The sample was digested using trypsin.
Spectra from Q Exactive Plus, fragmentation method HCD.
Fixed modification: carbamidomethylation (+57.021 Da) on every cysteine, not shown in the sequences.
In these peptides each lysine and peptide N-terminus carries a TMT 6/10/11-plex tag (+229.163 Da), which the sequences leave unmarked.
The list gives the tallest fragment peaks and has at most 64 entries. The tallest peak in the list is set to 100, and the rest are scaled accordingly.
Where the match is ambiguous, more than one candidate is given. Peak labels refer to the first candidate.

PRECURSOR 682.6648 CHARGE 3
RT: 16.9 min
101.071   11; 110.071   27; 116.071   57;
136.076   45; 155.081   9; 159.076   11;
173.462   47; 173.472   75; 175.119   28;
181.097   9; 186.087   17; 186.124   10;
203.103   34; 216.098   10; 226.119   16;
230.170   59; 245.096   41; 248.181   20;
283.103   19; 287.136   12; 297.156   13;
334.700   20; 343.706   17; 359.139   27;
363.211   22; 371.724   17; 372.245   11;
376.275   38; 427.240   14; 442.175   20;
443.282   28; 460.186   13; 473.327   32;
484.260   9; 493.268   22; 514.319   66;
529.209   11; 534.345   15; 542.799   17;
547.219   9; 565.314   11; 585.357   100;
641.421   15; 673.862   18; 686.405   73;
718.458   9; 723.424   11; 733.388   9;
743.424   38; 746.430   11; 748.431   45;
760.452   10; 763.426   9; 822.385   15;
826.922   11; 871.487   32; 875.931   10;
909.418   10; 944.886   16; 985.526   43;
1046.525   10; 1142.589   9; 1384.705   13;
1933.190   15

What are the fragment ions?
116.071 = y1 +P, 203.103 = y2 +S, 372.245 = b2 +AA, 443.282 = b3 +A, 514.319 = b4 +A, 585.357 = b5 +A, 686.405 = b6 +T, 743.424 = b7 +G, 871.487 = b8 +Q, 985.526 = b9 +N, 1384.705 = b14, 547.219 = y5-H2O, 287.136 = TGQ internal, 359.139 = PM(+15.99)N internal, 460.186 = PM(+15.99)NT internal, 101.071 = Q immonium, 230.170 = intact tag

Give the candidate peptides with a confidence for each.
AAAAATGQNVGGGEPM(+15.99)NTSP (prob. 0.99)

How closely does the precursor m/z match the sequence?
The computed m/z is 682.6635; the error is therefore +1.9 ppm.

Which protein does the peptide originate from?
Phosphatase PP2A regulatory subunit A/Splicing factor 3B subunit 1-like HEAT repeat domain-containing protein (CTHT_0026380, G0S6I9, Chaetomium thermophilum), residues 593 to 612.

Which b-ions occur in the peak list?
b2, b3, b4, b5, b6, b7, b8, b9 and b14.

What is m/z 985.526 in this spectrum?
Ion b9 is the peak at m/z 985.526: the first 9 residues (AAAAATGQN), charge 1+.